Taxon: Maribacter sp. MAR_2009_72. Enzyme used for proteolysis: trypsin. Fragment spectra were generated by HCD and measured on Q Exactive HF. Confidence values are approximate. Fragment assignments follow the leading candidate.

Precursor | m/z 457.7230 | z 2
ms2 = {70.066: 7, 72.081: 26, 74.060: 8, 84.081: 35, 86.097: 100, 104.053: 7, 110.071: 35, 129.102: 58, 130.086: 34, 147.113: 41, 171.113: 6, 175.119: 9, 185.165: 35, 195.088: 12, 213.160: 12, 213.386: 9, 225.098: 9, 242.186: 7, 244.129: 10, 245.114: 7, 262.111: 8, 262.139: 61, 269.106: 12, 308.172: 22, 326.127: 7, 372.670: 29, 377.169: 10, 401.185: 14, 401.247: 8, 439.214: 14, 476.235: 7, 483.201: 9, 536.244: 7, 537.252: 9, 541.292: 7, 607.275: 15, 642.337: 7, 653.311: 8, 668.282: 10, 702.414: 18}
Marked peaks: 72.08 -> Imm-V, 84.08 -> Imm-K-NH3, 86.10 -> Imm-L/I, 104.05 -> Imm-M, 110.07 -> Imm-H, 129.10 -> y1-H2O+, 130.09 -> y1-NH3+, 147.11 -> y1+, 171.11 -> b2+, 195.09 -> int(GH), 244.13 -> y2-H2O+, 245.11 -> y2-NH3+, 262.14 -> y2+, 269.11 -> int(HM), 308.17 -> b3+, 326.13 -> int(GHM), 372.67 -> y6++, 377.17 -> y3+, 401.19 -> y7++, 439.21 -> b4+, 476.24 -> y4+, 483.20 -> int(HMVD), 607.28 -> y5+, 653.31 -> b6+
Rank 1: LGHMVDDK (very strong, 99%)
Mods: none; Chemical formula: C38H63N11O13S; Precursor mass error: -1.4 ppm; Precursor neutral mass: 913.431 Da